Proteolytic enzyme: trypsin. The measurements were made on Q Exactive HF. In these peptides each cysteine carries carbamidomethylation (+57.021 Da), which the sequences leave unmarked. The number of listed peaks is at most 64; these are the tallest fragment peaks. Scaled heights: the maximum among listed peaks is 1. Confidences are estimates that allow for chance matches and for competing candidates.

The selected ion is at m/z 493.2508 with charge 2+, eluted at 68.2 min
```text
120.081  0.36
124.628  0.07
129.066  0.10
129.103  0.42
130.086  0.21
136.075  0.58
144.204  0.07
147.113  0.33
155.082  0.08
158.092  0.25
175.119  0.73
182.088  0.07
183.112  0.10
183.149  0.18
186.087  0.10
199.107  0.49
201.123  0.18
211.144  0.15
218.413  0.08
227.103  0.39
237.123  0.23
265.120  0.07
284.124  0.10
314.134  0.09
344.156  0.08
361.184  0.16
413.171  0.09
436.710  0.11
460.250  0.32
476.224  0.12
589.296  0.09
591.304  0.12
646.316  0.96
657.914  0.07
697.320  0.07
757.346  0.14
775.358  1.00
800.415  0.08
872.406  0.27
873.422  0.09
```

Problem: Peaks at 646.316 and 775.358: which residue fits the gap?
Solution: The match is glutamate (E): gap 129.042, residue mass 129.043.

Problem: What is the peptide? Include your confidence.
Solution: LPEGEVGER [99%]

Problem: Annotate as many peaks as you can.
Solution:
y1: 175.119
y3: 361.184
y4: 460.250
y5: 589.296
y6: 646.316
y7: 775.358
y8: 872.406
y8²⁺: 436.710
b2: 211.144
y1-NH3: 158.092
y3-NH3: 344.156
y7-H2O: 757.346
a2: 183.149
int PE-CO: 199.107
int PE: 227.103
int PEG: 284.124

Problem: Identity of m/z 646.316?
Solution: The peak at m/z 646.316 comes from y6, that is, the last 6 residues (GEVGER), charge 1+.

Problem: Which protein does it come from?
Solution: Eukaryotic translation initiation factor 5A (ANB1, A0A229Y8R4), residues 116 to 124.

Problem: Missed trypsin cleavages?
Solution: There are none.